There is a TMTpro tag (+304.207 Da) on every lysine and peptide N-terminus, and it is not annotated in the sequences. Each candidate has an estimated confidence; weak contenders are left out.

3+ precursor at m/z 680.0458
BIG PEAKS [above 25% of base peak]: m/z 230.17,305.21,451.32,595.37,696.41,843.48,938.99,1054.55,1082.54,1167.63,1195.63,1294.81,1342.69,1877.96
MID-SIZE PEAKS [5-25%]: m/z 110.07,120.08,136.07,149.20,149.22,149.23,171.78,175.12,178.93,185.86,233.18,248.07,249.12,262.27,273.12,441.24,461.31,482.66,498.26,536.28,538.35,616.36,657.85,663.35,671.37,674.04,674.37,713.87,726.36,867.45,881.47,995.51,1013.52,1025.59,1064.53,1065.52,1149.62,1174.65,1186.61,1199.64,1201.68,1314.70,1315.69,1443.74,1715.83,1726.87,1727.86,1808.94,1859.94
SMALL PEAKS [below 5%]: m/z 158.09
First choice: RQYENSIFTGSK 0.99
Formula: C78[13C]14H146N20[15N]4O27 | Calculated mass: 2037.1140 Da | Precursor mass error: +0.8 ppm | Matched intensity: 64% | Organism: Mus musculus | Observed mass: 2037.116 Da
Ions assigned: b6 (1082.54); b7 (1195.63); y3 (595.37); y4 (696.41); a7 (1167.63); y5 (843.48); b8 (1342.69); y1 (451.32); a6 (1054.55); intact tag (305.21); immonium F (120.08); y2 (538.35); b6-H2O (1064.53); precursor-NH3+++ (674.37); b5++ (498.26); b9 (1443.74); b6-NH3 (1065.52); b4 (881.47); b4++ (441.24); a8 (1314.70); b5 (995.51); immonium Y (136.07); precursor-H2O+++ (674.04); b1 (461.31); y7-H2O (1025.59); FT internal (249.12)

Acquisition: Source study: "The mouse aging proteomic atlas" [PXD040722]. Sample source (organism): Mus musculus. Recorded for this sample: strain: C57BL/6J; genotype: wild type; mixed in run: ages 6, 15, 24 and 30 months. The digestion used trypsin. Data acquired on Orbitrap Fusion Lumos.